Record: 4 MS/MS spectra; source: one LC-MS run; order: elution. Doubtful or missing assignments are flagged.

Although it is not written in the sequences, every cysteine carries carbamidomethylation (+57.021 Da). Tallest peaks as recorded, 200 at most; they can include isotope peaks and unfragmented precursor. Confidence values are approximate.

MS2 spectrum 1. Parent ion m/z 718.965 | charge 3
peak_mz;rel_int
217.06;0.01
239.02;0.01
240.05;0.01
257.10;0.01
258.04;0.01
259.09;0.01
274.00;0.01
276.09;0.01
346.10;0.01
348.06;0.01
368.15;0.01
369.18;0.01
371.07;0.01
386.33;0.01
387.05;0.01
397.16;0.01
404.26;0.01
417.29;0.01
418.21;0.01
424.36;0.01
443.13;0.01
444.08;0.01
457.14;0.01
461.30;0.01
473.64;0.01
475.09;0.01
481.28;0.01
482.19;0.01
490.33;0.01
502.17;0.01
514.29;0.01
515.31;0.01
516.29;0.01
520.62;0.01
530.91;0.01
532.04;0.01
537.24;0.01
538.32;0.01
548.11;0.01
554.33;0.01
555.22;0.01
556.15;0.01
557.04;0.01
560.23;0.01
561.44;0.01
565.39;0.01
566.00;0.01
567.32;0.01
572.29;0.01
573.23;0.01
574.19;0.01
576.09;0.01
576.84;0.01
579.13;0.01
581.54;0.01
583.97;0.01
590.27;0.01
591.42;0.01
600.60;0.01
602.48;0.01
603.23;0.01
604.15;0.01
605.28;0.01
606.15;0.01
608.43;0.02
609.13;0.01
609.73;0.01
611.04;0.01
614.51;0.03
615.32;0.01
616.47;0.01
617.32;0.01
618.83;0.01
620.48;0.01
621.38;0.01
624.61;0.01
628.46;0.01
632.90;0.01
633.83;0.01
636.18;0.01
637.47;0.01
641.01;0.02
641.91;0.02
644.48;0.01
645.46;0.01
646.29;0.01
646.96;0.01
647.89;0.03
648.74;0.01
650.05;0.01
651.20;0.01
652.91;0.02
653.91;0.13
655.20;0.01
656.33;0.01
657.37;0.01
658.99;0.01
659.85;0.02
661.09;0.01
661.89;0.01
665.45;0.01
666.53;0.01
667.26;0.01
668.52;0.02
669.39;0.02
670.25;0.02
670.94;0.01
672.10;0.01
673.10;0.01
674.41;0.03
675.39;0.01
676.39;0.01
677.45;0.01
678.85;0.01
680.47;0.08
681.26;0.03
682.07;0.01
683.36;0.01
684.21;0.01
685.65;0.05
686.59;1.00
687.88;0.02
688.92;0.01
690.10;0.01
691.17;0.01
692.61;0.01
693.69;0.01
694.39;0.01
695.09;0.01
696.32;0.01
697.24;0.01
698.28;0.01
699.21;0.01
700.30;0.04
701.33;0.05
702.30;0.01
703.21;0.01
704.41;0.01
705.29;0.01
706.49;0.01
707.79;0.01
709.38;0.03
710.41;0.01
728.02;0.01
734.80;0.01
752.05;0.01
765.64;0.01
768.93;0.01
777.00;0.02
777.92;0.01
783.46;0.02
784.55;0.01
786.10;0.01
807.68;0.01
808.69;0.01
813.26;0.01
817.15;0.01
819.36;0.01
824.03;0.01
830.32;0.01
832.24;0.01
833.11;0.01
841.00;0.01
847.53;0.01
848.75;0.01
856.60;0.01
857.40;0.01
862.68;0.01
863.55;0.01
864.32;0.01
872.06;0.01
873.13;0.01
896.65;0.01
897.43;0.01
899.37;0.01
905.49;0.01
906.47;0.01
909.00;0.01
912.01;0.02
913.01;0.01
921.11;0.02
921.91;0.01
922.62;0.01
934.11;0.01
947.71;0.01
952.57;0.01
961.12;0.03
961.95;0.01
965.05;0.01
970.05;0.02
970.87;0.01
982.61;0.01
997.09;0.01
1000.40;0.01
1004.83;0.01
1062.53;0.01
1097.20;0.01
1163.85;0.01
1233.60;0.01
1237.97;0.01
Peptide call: SEEEQSS(ph)AS(ph)VKKDETNVK
Conf.: 0.25
Next best: SEEEQS(ph)SAS(ph)VKKDETNVK (confidence 0.15); SEEEQSS(ph)ASVKKDET(ph)NVK (confidence 0.10); SEEEQSSAS(ph)VKKDET(ph)NVK (confidence 0.10); something unlisted (confidence 0.40)
Too few site-determining ions to place the modification firmly.
Peak identities for the first candidate: 686.59 = parent-H3PO4+++, 921.11 = y16-H3PO4++, 961.12 = y16-H2O++, 970.05 = y16++

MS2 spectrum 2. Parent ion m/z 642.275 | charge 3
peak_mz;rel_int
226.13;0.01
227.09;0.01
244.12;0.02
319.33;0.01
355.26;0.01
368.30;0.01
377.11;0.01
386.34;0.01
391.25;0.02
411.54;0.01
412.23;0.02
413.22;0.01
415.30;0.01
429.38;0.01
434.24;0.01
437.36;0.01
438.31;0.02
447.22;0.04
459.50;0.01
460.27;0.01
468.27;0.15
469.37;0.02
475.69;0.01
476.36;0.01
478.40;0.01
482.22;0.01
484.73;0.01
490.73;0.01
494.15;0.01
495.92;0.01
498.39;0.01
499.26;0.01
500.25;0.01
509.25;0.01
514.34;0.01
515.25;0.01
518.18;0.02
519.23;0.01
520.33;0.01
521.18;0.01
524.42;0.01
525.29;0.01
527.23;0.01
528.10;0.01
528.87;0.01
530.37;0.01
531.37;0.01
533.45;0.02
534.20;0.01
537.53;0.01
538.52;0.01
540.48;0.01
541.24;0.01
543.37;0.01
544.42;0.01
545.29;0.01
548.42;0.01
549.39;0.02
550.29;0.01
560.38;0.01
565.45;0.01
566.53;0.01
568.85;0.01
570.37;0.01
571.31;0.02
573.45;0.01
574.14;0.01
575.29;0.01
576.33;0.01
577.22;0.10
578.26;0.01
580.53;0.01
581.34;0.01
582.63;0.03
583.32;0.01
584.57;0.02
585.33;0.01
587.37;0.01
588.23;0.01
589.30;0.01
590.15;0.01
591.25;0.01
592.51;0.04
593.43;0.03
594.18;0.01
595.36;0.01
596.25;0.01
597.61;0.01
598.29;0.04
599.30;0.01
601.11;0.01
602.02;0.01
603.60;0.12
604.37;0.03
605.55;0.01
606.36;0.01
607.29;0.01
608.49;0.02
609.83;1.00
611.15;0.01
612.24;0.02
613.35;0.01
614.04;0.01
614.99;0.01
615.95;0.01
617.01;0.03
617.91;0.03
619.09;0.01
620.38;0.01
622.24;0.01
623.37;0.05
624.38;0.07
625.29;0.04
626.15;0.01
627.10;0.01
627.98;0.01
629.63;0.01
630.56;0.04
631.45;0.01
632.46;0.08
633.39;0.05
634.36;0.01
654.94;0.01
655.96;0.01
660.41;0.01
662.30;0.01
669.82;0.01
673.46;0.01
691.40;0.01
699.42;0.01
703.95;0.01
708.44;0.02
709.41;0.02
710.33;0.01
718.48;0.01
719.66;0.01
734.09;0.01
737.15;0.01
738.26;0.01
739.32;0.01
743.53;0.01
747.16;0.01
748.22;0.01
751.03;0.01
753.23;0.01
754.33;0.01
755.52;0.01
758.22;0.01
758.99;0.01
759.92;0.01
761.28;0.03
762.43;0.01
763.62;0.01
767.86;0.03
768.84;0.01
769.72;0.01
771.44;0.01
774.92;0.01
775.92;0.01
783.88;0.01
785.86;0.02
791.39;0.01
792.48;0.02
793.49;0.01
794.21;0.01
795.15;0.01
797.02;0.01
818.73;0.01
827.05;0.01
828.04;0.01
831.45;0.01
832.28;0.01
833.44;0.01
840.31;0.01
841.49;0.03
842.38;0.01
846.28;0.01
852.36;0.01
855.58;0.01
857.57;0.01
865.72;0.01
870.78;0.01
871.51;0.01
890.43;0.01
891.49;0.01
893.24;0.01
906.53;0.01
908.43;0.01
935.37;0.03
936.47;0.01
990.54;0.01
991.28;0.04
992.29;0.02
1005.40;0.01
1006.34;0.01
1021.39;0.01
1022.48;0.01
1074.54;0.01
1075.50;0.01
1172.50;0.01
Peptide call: S(ph)RSVDKS(ph)DEELQFPK
Conf.: 0.75
Next best: SRS(ph)VDKS(ph)DEELQFPK (confidence 0.20)
Too few site-determining ions to place the modification firmly.
Taxon: Mus musculus
Peak identities for the first candidate: 582.63 = b9++, 598.29 = b10-H3PO4++, 609.83 = parent-H3PO4+++, 632.46 = y5, 761.28 = y6, 762.43 = y6 M+1, 767.86 = b12++

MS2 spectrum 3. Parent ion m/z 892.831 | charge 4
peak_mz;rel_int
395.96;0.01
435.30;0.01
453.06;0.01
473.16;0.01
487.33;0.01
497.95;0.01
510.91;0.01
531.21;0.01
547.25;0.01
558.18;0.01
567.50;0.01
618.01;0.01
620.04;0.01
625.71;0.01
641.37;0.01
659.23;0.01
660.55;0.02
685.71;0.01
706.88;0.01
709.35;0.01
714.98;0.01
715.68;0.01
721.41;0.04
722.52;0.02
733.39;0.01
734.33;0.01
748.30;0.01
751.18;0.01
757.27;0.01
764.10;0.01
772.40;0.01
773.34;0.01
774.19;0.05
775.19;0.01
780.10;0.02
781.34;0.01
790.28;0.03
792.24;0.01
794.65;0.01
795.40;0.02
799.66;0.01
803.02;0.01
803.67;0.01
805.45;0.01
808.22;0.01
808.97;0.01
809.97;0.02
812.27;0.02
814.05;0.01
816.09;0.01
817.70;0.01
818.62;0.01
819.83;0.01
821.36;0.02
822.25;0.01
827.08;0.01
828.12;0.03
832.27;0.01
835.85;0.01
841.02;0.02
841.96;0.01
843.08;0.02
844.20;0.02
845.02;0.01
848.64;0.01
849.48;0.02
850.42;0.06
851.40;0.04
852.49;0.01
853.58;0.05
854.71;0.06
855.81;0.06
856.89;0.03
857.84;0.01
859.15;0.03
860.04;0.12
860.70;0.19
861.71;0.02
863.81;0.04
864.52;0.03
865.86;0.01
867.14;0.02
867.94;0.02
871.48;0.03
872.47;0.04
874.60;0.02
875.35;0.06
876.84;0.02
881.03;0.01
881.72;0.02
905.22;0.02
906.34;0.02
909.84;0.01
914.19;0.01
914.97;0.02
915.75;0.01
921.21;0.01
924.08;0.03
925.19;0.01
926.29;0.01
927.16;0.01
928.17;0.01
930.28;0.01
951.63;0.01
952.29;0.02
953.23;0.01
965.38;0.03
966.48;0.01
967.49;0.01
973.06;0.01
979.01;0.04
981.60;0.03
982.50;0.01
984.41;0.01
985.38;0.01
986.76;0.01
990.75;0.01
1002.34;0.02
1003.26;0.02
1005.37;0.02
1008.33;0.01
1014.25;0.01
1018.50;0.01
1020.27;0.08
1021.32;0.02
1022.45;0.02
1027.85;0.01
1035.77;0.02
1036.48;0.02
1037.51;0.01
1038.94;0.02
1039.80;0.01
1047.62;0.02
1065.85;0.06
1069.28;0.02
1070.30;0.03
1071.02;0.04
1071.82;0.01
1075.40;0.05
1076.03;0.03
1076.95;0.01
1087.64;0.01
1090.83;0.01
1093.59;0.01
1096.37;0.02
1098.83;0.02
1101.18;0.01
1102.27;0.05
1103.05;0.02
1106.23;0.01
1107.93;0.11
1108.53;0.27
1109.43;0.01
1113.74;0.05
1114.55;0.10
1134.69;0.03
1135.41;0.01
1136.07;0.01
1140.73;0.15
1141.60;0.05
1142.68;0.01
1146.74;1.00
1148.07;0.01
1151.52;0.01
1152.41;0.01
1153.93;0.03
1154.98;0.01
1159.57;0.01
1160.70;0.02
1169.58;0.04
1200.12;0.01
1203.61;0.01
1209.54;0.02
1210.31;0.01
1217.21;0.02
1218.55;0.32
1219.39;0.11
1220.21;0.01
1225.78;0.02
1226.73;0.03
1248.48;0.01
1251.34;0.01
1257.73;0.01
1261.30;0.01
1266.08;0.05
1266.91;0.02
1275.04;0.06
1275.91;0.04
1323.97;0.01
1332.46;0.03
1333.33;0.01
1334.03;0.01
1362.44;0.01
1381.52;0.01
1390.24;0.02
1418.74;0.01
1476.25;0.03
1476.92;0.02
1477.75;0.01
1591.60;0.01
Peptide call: DLGHPVEEEDES(ph)GDQEDDDDEIDDGDKDQDI
Conf.: 0.99
PTMs: phosphorylation on S12
Calculated monoisotopic mass: 3567.2966 Da
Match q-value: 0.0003
Taxon: Mus musculus
Peak identities: 660.55 = b12-H3PO4++, 790.28 = y7, 924.08 = b16++, 1020.27 = y9, 1021.32 = y9 M+1, 1047.62 = b19-H3PO4++, 1096.37 = b19++, 1114.55 = y29+++, 1140.73 = b30-H2O+++ or b30-NH3+++, 1146.74 = b30+++, 1153.93 = b20++, 1169.58 = b21-H3PO4++, 1218.55 = b21++, 1275.04 = b22++, 1332.46 = b23++

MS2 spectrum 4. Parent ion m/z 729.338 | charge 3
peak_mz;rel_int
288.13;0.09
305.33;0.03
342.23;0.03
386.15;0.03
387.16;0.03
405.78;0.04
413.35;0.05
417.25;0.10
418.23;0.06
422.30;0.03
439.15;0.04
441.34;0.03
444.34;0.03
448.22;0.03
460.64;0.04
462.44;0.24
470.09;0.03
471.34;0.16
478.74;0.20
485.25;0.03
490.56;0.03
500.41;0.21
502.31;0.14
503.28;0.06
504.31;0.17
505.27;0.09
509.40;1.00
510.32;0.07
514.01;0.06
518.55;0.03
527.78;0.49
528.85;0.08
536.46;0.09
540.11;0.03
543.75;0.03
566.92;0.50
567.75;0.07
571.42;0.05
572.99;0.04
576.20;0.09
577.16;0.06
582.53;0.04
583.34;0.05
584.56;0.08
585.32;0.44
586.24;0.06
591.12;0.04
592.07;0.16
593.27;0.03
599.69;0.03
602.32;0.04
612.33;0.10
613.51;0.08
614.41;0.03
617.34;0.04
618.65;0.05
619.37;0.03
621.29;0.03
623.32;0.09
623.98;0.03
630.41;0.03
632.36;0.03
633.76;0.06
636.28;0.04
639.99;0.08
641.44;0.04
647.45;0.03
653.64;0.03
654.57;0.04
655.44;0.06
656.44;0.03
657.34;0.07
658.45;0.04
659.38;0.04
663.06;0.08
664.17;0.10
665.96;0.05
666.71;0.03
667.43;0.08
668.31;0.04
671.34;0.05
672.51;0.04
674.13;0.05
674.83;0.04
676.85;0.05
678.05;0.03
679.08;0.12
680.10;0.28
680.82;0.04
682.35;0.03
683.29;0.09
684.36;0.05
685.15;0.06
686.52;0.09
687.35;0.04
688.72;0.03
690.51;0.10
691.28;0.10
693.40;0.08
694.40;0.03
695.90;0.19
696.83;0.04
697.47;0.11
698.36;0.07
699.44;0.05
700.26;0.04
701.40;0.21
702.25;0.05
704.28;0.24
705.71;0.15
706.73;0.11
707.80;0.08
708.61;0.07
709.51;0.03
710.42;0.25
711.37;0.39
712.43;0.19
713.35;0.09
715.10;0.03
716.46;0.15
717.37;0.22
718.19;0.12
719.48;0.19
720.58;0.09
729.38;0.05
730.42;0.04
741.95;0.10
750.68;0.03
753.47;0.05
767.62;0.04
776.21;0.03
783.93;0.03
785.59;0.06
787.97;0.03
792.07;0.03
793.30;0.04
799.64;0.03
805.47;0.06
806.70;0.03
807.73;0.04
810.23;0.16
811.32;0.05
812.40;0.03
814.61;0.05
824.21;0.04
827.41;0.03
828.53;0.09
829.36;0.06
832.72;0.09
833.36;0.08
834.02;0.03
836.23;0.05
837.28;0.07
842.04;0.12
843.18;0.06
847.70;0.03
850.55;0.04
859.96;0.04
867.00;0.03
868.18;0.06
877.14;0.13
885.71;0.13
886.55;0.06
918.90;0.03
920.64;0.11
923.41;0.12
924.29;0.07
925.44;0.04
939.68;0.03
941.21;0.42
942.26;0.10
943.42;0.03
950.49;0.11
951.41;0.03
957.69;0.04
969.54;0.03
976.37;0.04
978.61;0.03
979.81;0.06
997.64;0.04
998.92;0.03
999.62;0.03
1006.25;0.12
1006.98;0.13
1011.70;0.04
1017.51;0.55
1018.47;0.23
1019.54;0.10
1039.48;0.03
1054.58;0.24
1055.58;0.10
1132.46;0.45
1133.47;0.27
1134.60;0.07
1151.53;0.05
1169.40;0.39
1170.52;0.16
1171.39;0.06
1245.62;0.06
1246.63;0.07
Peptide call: RGS(ph)GDTSSLIDPDTSLSELR
Conf.: 0.45
Next best: RGSGDT(ph)SSLIDPDTSLSELR (confidence 0.30); RGSGDTS(ph)SLIDPDTSLSELR (confidence 0.20)
Too few site-determining ions to place the modification firmly.
Taxon: Mus musculus
Peak identities for the first candidate: 288.13 = y2, 417.25 = y3, 471.34 = b9++, 478.74 = b10-H3PO4++, 504.31 = y4, 509.40 = y9++, 527.78 = b10++, 536.46 = b11-H3PO4++, 566.92 = y10++, 585.32 = b11++, 617.34 = y5, 623.32 = y11++, 680.10 = y12++, 691.28 = b13++, 704.28 = y6, 741.95 = b14++, 810.23 = b8-H2O, 811.32 = b8-H2O M+1, 842.04 = b16++, 885.71 = b17++, 941.21 = b9, 942.26 = b9 M+1, 1017.51 = y9, 1018.47 = y9 M+1, 1054.58 = b10, 1055.58 = b10 M+1, 1132.46 = y10, 1133.47 = y10 M+1, 1169.40 = b11, 1170.52 = b11 M+1, 1245.62 = y11

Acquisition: The sample under study is from Mus musculus. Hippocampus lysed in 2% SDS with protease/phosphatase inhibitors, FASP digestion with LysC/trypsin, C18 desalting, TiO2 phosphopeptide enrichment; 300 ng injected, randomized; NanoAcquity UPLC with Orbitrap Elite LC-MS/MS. Recorded for this sample: material: hippocampus; time: 9 months of age; extract: TiO2-enriched phosphopeptides. enzyme=trypsin. The mass spectrometer used was LTQ Orbitrap Elite, with CID as the fragmentation method. Expect fragment mass errors of up to 0.5 m/z.